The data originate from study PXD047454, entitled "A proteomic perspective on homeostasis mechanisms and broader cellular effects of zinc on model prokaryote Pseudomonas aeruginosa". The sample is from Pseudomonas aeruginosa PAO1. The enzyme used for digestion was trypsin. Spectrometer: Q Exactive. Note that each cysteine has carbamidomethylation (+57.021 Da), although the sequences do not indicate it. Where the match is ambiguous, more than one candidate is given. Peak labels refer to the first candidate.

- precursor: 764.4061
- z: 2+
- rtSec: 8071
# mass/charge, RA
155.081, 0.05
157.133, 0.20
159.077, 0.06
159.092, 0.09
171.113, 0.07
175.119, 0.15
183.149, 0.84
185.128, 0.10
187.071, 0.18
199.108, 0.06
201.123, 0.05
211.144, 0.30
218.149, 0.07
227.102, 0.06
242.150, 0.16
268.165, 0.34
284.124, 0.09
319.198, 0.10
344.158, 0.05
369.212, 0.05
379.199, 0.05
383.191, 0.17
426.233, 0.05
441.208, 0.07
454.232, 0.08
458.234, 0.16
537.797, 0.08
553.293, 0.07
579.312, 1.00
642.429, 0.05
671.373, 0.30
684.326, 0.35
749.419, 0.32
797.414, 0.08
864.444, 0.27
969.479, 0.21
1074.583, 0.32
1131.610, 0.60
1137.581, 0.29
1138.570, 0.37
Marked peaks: y2 (218.149) | y3 (319.198) | y5 (579.312) | y7 (749.419) | y8 (864.444) | y10 (1074.583) | y10++ (537.797) | y11 (1131.610) | y13++ (671.373) | b2 (187.071) | b3 (284.124) | b5 (454.232) | y2-NH3 (201.123) | b4-H2O (379.199) | a2 (159.077) | a5 (426.233) | internal-GP (155.081) | internal-LG (171.113) | internal-PL-CO (183.149) | internal-EP-CO (199.108) | internal-PL (211.144) | internal-EP (227.102) | internal-PLG (268.165) | internal-GPLD (383.191)
Top hit: GEPLGPLDGIPYTAK (very strong)
Modifications: none
Molecular formula: C70H110N16O22
Calculated mass: 1526.7981 Da
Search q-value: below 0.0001
Protein match: Amidase domain-containing protein (PA4163, Q9HWL8)
Protein's organism: Pseudomonas aeruginosa